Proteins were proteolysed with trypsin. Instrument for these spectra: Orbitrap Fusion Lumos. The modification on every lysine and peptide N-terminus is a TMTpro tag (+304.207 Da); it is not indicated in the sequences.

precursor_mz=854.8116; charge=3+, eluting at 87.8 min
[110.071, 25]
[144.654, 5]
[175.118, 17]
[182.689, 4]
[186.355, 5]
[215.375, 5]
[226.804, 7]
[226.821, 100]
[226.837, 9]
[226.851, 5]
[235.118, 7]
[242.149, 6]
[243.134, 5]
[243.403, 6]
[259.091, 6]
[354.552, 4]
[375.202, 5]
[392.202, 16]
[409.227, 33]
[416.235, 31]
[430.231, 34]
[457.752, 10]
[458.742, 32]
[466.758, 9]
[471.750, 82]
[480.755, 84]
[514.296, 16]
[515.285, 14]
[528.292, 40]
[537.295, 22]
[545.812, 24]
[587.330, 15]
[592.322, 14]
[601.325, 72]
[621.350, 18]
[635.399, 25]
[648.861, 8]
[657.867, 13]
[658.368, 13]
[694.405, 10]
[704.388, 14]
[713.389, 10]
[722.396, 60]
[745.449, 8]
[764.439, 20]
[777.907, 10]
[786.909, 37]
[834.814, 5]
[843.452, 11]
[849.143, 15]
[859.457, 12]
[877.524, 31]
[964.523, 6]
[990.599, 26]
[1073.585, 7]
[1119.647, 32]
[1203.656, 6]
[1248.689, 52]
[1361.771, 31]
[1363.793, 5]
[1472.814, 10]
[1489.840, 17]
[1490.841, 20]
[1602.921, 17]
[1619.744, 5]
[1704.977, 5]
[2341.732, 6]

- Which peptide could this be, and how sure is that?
  TTNTHTLQIEEILELLPHR
Posterior probability: 99%
Close rivals: none close

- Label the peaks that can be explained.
  175.118 is y1 | 409.227 is y3 | 635.399 is y5 | 764.439 is y6 | 877.524 is y7 | 990.599 is y8 | 1119.647 is y9 | 1248.689 is y10 | 1361.771 is y11 | 1489.840 is y12 | 1602.921 is y13 | 621.350 is b3 | 722.396 is b4 | 859.457 is b5 | 430.231 is b5^2 | 480.755 is b6^2 | 1073.585 is b7 | 537.295 is b7^2 | 601.325 is b8^2 | 657.867 is b9^2 | 786.909 is b11^2 | 843.452 is b12^2 | 964.523 is b14^2 | 392.202 is y3-17 | 1472.814 is y12-17 | 704.388 is b4-18 | 471.750 is b6-18^2 | 528.292 is b7-18^2 | 592.322 is b8-18^2 | 648.861 is b9-18^2 | 713.389 is b10-18^2 | 777.907 is b11-18^2 | 694.405 is a4 | 235.118 is int. PH | 242.149 is int. LQ | 243.134 is int. IE | 259.091 is int. EE | 110.071 is immonium H | 658.368 is b9^2 isotope | 1490.841 is y12 isotope

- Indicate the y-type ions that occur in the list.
  y1, y3, y5, y6, y7, y8, y9, y10, y11, y12 and y13.